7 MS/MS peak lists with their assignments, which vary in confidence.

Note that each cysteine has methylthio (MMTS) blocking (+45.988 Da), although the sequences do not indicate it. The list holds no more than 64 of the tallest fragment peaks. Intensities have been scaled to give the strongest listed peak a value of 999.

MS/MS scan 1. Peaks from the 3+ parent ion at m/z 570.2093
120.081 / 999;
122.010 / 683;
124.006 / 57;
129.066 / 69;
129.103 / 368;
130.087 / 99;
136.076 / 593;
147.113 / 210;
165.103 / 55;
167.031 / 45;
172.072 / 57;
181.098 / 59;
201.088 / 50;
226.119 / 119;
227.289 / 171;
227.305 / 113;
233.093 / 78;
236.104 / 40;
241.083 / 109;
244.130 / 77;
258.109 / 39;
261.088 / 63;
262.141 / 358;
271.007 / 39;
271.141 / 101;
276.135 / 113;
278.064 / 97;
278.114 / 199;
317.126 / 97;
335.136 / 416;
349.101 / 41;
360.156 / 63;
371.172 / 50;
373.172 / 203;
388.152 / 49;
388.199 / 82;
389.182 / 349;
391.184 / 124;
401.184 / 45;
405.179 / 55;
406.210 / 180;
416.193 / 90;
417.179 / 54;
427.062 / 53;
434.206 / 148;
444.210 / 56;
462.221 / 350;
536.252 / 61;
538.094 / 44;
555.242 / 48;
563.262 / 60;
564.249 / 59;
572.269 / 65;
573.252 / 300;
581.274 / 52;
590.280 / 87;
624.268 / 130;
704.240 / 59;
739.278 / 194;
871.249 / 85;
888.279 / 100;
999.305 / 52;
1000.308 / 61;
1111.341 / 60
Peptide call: no confident match

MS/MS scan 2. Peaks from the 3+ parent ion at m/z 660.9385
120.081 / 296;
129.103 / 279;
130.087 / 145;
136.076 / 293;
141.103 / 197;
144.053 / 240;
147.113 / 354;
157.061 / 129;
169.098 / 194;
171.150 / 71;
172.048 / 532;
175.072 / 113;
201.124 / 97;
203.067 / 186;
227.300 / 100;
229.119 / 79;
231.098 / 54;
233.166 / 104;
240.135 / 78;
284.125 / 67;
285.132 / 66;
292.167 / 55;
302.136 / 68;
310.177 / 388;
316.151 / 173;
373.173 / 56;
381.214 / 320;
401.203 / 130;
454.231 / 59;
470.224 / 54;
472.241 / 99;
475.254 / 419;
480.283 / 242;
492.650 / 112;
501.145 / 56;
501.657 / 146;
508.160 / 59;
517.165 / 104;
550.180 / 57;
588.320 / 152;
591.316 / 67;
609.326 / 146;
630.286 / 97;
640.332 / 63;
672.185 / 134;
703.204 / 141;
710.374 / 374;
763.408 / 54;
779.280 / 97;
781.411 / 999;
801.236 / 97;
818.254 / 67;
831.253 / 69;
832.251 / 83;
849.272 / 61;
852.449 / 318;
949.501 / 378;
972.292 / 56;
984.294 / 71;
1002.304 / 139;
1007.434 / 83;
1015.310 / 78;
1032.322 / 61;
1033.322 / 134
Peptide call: SDLFADESNPAATEVAYK with an iron(III) ion in place of three protons (+52.911 Da); the site is not settled (90%)
Identified fragments: y7 (781.411); y9^2+ (475.254); y2 (310.177); y9 (949.501); y6 (710.374); y1 (147.113); y3 (381.214); y8 (852.449); imm. F (120.081); imm. Y (136.076); y1-18 (129.103); y4 (480.283); internal PA-28 (141.103); internal PA (169.098); b2 (203.067); b3 (316.151); y5 (609.326); y1-17 (130.087); internal ATEV (401.203); a2 (175.072); internal DL-28 (201.124); internal DL (229.119); internal PAA (240.135); internal ATE (302.136); y5-18 (591.316); internal ATE-18 (284.125); b9 (1032.322); internal AATE (373.173); y2-18 (292.167); internal TE (231.098); internal PAATE (470.224); y7-18 (763.408)

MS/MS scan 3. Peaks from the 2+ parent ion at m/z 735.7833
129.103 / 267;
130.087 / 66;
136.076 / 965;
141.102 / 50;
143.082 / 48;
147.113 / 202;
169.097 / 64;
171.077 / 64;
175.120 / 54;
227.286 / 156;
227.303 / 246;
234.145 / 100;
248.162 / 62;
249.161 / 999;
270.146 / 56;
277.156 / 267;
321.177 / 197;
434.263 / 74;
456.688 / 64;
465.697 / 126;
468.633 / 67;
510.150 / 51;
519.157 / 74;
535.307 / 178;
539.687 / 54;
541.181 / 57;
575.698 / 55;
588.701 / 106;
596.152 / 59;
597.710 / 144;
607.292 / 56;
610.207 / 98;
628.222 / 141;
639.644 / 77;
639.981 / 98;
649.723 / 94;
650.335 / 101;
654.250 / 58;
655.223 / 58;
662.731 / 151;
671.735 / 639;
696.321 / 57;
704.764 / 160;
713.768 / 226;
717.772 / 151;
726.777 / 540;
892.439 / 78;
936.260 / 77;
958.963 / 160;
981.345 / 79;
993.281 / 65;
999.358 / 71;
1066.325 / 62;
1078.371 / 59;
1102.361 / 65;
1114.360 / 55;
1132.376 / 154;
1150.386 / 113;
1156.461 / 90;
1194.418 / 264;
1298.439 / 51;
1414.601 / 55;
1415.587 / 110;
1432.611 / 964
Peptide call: YICDNQDTISSK + a calcium ion in place of two protons (+37.947 Da) (site open) (90%)
Identified fragments: a2 (249.161); imm. Y (136.076); p-18^2+ (726.777); y1-18 (129.103); b2 (277.156); y10 (1194.418); y1 (147.113); y3 (321.177); y5 (535.307); b9-18 (1132.376); y10^2+ (597.710); y8^2+ (465.697); b9 (1150.386); y10-18^2+ (588.701); y2 (234.145); b7 (936.260); y4 (434.263); y1-17 (130.087); y8-18^2+ (456.688); b5 (655.223); y11^2+ (654.250); b4 (541.181)

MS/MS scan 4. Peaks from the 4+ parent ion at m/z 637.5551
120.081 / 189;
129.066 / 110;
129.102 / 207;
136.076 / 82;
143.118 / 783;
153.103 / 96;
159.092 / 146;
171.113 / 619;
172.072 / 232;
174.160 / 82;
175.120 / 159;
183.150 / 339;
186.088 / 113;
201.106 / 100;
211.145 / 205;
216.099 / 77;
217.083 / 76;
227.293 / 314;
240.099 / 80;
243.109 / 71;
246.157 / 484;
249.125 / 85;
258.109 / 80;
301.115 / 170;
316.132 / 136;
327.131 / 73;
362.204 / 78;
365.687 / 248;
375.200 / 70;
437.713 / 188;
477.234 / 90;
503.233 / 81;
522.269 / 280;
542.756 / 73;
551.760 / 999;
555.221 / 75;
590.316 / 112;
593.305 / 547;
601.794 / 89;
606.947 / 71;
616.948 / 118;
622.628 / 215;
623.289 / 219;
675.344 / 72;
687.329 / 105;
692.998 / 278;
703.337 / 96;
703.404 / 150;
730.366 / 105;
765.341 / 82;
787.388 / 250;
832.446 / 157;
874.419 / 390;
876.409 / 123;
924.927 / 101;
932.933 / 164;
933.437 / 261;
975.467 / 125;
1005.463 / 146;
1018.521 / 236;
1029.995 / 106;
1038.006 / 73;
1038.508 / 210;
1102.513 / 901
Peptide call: VANGEPLPLSQSEVPMSGHAFEAR + an aluminium ion in place of three protons (+23.958 Da) (site open) (40%)
Identified fragments: y10^2+ (551.760); y10 (1102.513); a2 (143.118); b2 (171.113); y5 (593.305); y2 (246.157); y8 (874.419); internal PL-28 (183.150); y4 (522.269); y7 (787.388); y6^2+ (365.687); internal NG (172.072); internal PL (211.145); imm. F (120.081); y8^2+ (437.713); y1 (175.120); y9 (1005.463); internal PMS (316.132); internal AN (186.088); y6 (730.366); b2-18 (153.103); y9^2+ (503.233); internal SQ (216.099); internal SE (217.083); y10-18^2+ (542.756); internal ANG (243.109); y3 (375.200)

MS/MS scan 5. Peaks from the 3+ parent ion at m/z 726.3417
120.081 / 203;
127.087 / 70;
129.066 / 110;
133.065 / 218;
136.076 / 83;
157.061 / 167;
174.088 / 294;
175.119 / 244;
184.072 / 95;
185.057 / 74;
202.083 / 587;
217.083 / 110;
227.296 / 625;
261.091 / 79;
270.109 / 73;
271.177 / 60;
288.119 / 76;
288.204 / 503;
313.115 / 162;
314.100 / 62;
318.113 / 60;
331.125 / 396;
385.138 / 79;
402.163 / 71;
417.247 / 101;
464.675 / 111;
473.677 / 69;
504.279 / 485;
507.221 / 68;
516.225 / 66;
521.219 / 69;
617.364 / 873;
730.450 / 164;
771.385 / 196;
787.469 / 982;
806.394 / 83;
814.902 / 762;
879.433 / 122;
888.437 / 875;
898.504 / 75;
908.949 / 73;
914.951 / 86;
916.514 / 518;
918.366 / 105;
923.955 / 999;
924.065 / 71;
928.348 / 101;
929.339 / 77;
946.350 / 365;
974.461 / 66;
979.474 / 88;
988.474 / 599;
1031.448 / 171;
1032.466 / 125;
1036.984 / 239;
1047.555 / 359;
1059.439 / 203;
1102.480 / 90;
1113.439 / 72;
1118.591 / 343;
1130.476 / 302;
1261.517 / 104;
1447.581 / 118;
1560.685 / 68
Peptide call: unknown

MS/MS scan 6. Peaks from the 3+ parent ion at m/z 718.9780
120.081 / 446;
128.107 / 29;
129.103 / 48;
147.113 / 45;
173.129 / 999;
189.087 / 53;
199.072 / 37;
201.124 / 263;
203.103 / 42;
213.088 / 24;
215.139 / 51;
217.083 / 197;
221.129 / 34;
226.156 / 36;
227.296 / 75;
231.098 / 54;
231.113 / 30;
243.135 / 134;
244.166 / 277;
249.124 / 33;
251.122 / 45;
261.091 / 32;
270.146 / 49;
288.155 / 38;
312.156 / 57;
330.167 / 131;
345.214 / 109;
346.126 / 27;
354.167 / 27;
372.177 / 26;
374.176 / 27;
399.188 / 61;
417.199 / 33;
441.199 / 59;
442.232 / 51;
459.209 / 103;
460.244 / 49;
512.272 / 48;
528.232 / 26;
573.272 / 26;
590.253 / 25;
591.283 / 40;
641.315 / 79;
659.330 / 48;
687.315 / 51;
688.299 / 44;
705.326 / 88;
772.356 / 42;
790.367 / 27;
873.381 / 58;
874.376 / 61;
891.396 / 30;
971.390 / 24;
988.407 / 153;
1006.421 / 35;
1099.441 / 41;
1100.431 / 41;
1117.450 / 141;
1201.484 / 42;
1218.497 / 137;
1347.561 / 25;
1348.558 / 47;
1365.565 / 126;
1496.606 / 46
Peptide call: not identified

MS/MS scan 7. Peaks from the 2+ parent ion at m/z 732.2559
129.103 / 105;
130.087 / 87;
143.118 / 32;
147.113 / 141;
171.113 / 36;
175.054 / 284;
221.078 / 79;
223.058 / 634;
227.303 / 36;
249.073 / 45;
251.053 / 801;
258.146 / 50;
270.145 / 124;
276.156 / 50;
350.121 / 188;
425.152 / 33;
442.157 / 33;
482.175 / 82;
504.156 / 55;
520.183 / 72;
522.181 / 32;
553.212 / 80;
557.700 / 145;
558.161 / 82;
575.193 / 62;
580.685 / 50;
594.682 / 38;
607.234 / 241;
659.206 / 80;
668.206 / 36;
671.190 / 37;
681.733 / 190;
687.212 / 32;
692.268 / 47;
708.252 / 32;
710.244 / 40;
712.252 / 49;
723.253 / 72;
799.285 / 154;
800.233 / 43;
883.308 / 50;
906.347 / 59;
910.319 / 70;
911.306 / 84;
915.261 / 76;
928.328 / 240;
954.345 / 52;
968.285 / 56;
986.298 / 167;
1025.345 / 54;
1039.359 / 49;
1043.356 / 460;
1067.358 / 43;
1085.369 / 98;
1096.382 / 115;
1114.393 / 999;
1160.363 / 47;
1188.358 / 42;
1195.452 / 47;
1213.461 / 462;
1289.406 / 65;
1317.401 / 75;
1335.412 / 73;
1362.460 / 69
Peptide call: TCVADESHAGCEK + a sodium ion in place of a proton (+21.982 Da) (site open) (90%)
Identified fragments: y10 (1114.393); b2 (251.053); a2 (223.058); y11 (1213.461); y9 (1043.356); y11^2+ (607.234); y8 (928.328); y12^2+ (681.733); b3 (350.121); y10^2+ (557.700); y1 (147.113); y10-18 (1096.382); y1-18 (129.103); y1-17 (130.087); b8 (911.306); y4 (482.175); y5 (553.212); b12^2+ (659.206); internal CV-28 (221.078); b12 (1317.401); b10^2+ (520.183); p-18^2+ (723.253); y8-18 (910.319); y12 (1362.460); a12 (1289.406); y9-18 (1025.345); y2-18 (258.146); a8 (883.308); y2 (276.156); b10 (1039.359); a11 (1160.363); y11-18 (1195.452); internal CV (249.073); b11 (1188.358); b11^2+ (594.682); internal VA (171.113); y3 (425.152); b6 (687.212); internal VA-28 (143.118); y9^2+ (522.181)

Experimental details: The analysed material came from Arabidopsis thaliana. Protease: trypsin. Acquisition: HCD on Orbitrap Exploris 480.